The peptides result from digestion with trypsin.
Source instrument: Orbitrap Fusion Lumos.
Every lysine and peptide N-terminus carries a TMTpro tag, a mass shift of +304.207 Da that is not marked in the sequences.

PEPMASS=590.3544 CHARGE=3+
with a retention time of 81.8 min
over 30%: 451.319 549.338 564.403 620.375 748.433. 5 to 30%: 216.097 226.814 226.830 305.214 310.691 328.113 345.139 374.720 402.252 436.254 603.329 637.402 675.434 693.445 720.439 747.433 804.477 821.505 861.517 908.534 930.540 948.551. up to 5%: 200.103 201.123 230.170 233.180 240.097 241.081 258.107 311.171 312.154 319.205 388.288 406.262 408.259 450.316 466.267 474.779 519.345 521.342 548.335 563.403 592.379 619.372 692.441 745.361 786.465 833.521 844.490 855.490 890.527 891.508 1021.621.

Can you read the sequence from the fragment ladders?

With m/z 590.3544 and charge 3+, the precursor has a neutral mass of 1768.041 Da.

y series, read from the C-terminus, beginning at water plus a proton (19.018):
y1 451.319: +432.301 = K(+304.21)
y2 564.403: +113.084 = L/I
y3 693.445: +129.042 = E
y4 821.505: +128.060 = Q
y5 908.534: +87.029 = S
y6 1021.621: +113.087 = L/I
The gap from the last y ion to the whole peptide (MH+) is 747.43, which corresponds to a gap that this step does not resolve

b series from the N-terminal end, starting value H+ (1.007):
b1 436.254: +435.247 = M with the terminal +304.21
b2 549.338: +113.084 = L/I
b3 620.375: +71.037 = A
b4 748.433: +128.058 = Q
b5 861.517: +113.084 = L/I
b6 948.551: +87.034 = S

MIAQISQELK, calculated mass 1768.041 Da, is the peptide that was matched. The mass differences alone cannot distinguish L from I.

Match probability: 99%
Fragment assignments: internal AQ at 200.10, internal IS at 201.12, internal SQ at 216.10, internal QE-H2O at 240.10, internal QE at 258.11, cleaved tag at 305.21, internal SQE at 345.14, y4-H2O 2+ at 402.25, a1 at 408.26, b1 at 436.25, y1 at 451.32, a2 at 521.34, b2 at 549.34, y2 at 564.40, a3 at 592.38, b3 at 620.38, y3-H2O at 675.43, y3 at 693.45, a4 at 720.44, b4 at 748.43, y4-NH3 at 804.48, y4 at 821.51, a5 at 833.52, b5-NH3 at 844.49, b5 at 861.52, y5-H2O at 890.53, y5-NH3 at 891.51, y5 at 908.53, b6-H2O at 930.54, b6 at 948.55, y6 at 1021.62